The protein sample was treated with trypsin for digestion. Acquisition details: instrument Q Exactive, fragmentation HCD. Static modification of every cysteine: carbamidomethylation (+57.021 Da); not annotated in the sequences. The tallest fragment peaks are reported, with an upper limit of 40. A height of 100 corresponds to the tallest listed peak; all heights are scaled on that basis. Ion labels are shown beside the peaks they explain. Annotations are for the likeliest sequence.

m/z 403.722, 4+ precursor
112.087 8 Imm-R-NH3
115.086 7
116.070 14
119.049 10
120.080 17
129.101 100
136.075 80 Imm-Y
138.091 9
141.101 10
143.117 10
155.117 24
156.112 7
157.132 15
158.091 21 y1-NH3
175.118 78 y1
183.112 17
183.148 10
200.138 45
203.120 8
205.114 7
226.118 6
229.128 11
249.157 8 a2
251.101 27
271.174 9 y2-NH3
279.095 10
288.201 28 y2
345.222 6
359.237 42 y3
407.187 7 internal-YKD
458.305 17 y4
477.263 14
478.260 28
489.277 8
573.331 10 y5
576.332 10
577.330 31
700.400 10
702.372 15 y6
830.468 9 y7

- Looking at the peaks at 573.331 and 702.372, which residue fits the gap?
  The spacing of 129.041 matches glutamate (E), whose residue mass is 129.043.

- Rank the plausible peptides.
  LYKDYVKEDVAIR
Conf.: 0.99
Not ruled out: none in contention

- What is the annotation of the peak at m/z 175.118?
  The ion observed at m/z 175.118 is y1. It represents the last residue (R), charge 1+.

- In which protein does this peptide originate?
  Small ribosomal subunit protein uS3 (rpsC, Q9L0D4), residues 27 to 39.

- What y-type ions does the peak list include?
  y1, y2, y3, y4, y5, y6 and y7.